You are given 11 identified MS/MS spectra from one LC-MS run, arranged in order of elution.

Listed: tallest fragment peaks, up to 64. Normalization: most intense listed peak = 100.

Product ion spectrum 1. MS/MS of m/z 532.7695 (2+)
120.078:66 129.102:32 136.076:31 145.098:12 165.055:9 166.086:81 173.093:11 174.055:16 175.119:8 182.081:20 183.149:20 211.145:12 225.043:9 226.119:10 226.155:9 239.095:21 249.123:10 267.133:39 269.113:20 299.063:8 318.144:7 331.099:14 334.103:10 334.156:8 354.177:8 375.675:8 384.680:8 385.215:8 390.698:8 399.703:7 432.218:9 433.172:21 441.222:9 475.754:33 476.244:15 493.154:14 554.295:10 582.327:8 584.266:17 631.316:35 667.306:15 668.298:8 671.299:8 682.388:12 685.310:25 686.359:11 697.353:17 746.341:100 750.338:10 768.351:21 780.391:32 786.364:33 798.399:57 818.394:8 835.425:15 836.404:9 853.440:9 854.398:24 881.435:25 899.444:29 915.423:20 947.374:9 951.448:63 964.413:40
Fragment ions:
120.078  immonium F
166.086  y1
183.149  a2
211.145  b2
249.123  y2-H2O
267.133  y2
390.698  b7-H2O 2+
399.703  b7 2+
441.222  b8-H2O 2+
582.327  b5
584.266  int. PKNED
697.353  b6
780.391  b7-H2O
798.399  b7
854.398  y7
881.435  b8-H2O
899.444  b8
951.448  y8
Match: LPKNEDTTF
P(correct): 0.99
Order not shown by the fragments: K3-E5

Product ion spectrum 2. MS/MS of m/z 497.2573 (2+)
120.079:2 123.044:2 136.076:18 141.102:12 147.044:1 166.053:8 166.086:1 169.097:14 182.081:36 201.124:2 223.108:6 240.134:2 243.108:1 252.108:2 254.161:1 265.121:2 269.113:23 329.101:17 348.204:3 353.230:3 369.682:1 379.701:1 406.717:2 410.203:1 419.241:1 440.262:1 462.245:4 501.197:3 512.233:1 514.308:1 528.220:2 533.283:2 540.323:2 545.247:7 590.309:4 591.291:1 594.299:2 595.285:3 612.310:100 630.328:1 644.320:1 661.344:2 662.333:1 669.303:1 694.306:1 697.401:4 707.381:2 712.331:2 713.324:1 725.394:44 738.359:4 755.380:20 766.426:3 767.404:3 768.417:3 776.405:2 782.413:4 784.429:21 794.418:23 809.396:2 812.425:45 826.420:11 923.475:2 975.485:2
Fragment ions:
136.076  immonium Y
182.081  y1
201.124  int. LS
254.161  b2
269.113  y2
353.230  b3
406.717  b8 2+
440.262  b4
594.299  b6-H2O
595.285  b6-NH3
612.310  b6
697.401  a7
707.381  b7-H2O
725.394  b7
784.429  a8
794.418  b8-H2O
812.425  b8
Match: RPVSGDLSY
P(correct): 0.99
Order not shown by the fragments: R1-P2, G5-D6
Probably mixed in: APAPIHNQF (2+), giving y1 166.086, b2 169.097, b3 240.134, y4 545.247, y6 755.380, y7 826.420, y8 923.475

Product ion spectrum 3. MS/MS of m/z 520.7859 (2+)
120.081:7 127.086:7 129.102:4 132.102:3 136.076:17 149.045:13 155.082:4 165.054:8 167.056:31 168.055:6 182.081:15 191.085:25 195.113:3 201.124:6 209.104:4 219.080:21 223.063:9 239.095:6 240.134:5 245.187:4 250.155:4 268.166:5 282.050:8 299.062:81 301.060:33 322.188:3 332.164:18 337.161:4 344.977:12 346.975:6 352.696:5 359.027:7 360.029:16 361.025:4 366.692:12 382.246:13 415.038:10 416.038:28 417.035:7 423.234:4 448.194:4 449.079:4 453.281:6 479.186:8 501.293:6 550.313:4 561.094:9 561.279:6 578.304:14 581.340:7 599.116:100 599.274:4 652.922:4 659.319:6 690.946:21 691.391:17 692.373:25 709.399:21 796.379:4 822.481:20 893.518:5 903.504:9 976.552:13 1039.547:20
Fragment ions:
132.102  y1
155.082  b2-CH4SO
191.085  a2
219.080  b2
245.187  y2
268.166  b3-CH4SO
322.188  int. AHL
332.164  b3
337.161  int. QAH
382.246  y3
453.281  y4
581.340  y5
659.319  b6
692.373  y6-NH3
709.399  y6
796.379  b7
822.481  y7
893.518  y8
Match: M[+15.9949]ALQQAHLL
P(correct): 0.99
Order not shown by the fragments: none

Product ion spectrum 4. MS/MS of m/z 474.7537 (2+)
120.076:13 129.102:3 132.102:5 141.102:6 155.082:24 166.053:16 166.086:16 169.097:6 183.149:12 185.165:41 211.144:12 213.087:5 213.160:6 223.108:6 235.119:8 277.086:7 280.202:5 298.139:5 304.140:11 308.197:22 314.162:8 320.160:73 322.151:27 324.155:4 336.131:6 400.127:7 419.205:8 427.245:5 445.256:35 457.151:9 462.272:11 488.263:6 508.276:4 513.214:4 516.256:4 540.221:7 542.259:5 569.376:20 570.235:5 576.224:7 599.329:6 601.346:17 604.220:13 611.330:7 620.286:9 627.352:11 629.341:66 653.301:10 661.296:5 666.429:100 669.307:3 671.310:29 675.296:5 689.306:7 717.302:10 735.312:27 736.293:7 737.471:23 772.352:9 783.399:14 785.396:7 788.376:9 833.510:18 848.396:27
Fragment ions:
166.086  y1
223.108  y2
304.140  b3-H2O
308.197  int. PPL
320.160  y3
322.151  b3
419.205  b4
445.256  int. HPPL
462.272  int. PPLPG
488.263  a5
516.256  b5
601.346  a6
611.330  b6-H2O
627.352  y6
629.341  b6
Match: SPHPPLPGF
P(correct): 0.99
Order not shown by the fragments: S1-H3

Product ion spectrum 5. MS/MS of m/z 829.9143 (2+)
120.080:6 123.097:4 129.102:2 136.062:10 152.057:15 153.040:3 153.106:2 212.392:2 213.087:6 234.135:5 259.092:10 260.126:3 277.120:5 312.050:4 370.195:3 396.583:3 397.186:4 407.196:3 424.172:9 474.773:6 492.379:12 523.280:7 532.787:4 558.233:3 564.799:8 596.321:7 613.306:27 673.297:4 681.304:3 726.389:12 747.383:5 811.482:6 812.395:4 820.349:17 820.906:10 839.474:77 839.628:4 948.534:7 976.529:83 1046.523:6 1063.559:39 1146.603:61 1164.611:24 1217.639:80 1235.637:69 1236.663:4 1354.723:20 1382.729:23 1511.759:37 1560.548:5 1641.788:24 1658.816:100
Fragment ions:
120.080  immonium F
259.092  y2-H2O
260.126  int. STA
277.120  int. FE
397.186  int. HSTA
407.196  int. STAF
424.172  y3
523.280  b9-H2O 2+
613.306  b5
726.389  b6
747.383  b13-H2O 2+
811.482  a7
820.349  y7
820.906  precursor-H2O 2+
839.474  b7
948.534  a8
976.529  b8
1046.523  y9
1063.559  b9
1146.603  b10-H2O
1164.611  b10
1217.639  b11-H2O
1354.723  a12
1382.729  b12
1511.759  b13
1658.816  precursor
Match: NNRLDLLHSTAFEE
P(correct): 0.99
Order not shown by the fragments: N1-D5

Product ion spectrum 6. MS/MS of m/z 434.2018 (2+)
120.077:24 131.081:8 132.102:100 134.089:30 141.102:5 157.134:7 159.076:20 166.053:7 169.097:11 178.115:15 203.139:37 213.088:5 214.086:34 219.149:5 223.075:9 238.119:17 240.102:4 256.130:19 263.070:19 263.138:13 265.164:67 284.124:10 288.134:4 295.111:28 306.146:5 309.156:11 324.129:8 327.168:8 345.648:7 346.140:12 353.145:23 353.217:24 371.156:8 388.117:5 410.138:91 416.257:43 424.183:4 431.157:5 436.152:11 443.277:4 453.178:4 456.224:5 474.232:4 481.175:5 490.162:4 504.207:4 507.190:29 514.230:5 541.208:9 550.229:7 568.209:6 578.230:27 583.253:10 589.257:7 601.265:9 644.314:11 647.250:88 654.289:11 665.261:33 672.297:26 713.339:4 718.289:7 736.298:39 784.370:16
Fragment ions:
131.081  int. AS-CO
132.102  y1
141.102  int. PA-CO
159.076  int. AS
169.097  int. PA
203.139  y2
213.088  int. DP
238.119  int. PAS-H2O
256.130  int. PAS
263.070  int. M[+15.9949]D
284.124  int. DPA
295.111  b2
327.168  int. PASA
346.140  b3-CH4SO
371.156  int. DPAS
410.138  b3
431.157  int. M[+15.9949]DPA
507.190  b4
514.230  b5-CH4SO
578.230  b5
601.265  b6-CH4SO
647.250  b6-H2O
665.261  b6
672.297  b7-CH4SO
718.289  b7-H2O
736.298  b7
Match: FM[+15.9949]DPASAL
P(correct): 0.90
Order not shown by the fragments: F1-M2

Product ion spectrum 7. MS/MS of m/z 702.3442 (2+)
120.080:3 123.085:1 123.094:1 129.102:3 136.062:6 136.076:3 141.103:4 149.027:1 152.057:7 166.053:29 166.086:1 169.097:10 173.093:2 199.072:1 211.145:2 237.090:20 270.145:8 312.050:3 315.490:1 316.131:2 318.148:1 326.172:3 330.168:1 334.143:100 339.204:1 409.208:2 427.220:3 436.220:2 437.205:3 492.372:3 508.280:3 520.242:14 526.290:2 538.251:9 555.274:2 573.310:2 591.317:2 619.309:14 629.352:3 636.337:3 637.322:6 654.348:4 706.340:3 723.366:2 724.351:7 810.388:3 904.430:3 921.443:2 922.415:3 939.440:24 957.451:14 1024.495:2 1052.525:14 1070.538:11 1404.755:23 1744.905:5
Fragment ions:
141.103  int. PA-CO
166.053  y1
169.097  int. PA
173.093  y2-CH4SO
211.145  int. PL
237.090  y2
270.145  y3-CH4SO
316.131  y3-H2O
326.172  int. PLD
330.168  int. LDT
334.143  y3
339.204  b3
427.220  int. PLDT
436.220  b4-H2O
437.205  b4-NH3
526.290  int. PLDTV
538.251  b5-NH3
555.274  b5
636.337  b6-H2O
637.322  b6-NH3
654.348  b6
723.366  b7-H2O
724.351  b7-NH3
939.440  b9-H2O
957.451  b9
1052.525  b10-H2O
1070.538  b10
Match: QPLDTVSSEIPAM[+15.9949]
P(correct): 0.99
Order not shown by the fragments: Q1-L3, D4-T5, S7-E9

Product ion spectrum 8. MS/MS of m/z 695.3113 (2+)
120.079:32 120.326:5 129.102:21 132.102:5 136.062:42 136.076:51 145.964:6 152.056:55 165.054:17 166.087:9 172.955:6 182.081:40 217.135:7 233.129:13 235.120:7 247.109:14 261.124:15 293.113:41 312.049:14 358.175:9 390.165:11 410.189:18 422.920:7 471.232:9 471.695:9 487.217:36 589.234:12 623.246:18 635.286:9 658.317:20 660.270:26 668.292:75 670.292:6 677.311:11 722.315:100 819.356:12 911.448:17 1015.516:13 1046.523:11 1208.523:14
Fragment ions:
136.076  immonium Y
182.081  y1
233.129  int. PY-CO
247.109  int. M[+15.9949]V
261.124  int. PY
293.113  y2-H2O
358.175  int. PPY
390.165  int. PYE
487.217  int. PPYE
623.246  b5
635.286  int. PYQM[+15.9949]V
658.317  b6-CH4SO
668.292  y5
722.315  b6
819.356  b7
1208.523  b10
Match: SPYQM[+15.9949]VPPYEY
P(correct): 0.90
Order not shown by the fragments: S1-M5, P8-E10

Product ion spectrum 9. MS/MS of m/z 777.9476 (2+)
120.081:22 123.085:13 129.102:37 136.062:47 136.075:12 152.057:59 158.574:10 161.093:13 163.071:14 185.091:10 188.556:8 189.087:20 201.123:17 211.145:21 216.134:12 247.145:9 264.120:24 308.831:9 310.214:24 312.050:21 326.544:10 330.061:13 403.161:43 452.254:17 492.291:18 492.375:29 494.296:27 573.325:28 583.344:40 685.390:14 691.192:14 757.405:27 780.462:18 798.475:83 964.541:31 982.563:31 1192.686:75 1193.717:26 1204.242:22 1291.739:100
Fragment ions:
161.093  int. TS-CO
163.071  y2
185.091  int. PS
189.087  int. TS
201.123  int. LS
211.145  int. LP
216.134  b2
264.120  y3
310.214  int. PLV
494.296  int. PSPLV
573.325  y6
583.344  int. PTLSAL
685.390  b7
757.405  y8
780.462  b8-H2O
798.475  b8
964.541  b10-H2O
982.563  b10
1192.686  b12
1291.739  b13
Match: SKPTLSALPSPLVTSG
P(correct): 0.90
Order not shown by the fragments: S1-K2, P3-A7, P9-S10, P11-L12, S15-G16

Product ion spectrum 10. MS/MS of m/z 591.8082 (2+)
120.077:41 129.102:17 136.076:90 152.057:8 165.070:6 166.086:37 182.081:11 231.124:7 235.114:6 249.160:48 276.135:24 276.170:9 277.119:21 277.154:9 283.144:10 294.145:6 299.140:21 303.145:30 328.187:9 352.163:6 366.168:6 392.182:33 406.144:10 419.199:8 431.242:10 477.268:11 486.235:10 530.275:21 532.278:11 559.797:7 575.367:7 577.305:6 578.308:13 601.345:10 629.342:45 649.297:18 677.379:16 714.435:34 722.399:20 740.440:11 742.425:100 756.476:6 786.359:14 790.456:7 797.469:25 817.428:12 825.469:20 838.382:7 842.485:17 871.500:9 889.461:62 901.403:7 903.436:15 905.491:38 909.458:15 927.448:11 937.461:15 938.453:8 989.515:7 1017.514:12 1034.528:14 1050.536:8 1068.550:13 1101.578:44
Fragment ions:
166.086  y1
276.135  y2-H2O
277.119  y2-NH3
294.145  y2
530.275  b4
601.345  a5
629.342  b5
714.435  a6
742.425  b6
889.461  b7
1017.514  b8
Match: RPFEVLM[+15.9949]QF
P(correct): 0.99
Order not shown by the fragments: R1-E4
Probably mixed in: LYDIVFKHF (2+), giving b2 277.154, y2 303.145, b3 392.182, y3 431.242, y4 578.308, y5 677.379, y6 790.456, y7 905.491, y8 1068.550

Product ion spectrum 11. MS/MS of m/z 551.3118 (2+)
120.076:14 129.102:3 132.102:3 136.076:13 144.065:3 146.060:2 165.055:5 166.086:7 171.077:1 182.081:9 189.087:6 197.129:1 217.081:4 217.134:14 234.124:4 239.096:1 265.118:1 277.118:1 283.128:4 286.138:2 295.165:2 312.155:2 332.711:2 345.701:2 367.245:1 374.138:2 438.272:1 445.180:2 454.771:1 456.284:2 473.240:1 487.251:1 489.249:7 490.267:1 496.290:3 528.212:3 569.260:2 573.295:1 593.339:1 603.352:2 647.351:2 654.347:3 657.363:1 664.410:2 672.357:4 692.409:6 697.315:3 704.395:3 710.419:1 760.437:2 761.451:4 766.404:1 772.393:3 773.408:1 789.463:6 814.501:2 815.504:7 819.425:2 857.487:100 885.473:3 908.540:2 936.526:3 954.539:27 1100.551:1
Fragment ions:
166.086  y1
197.129  int. PV
217.134  a2
367.245  int. PLR
473.240  y4-H2O
496.290  int. PLRE
593.339  int. PPLRE
647.351  y5
692.409  int. PLREPV
760.437  y6
857.487  y7
908.540  a8
936.526  b8
954.539  y8
Match: FPPLREPVF
P(correct): 0.99
Order not shown by the fragments: R5-V8

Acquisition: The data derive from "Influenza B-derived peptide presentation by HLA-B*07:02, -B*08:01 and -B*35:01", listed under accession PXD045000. The sample material stems from Homo sapiens. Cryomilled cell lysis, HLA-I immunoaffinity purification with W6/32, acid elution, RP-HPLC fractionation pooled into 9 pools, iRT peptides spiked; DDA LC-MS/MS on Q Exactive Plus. The sample: strain: C1R.B*35:01; material: B-lymphoblastoid cells; genotype: transfected with HLA-B*35:01; treatment: uninfected; extract: HLA class I peptides immunopurified with W6/32 antibody; fraction: pool 2. Peptides analyzed as is, no protease digest.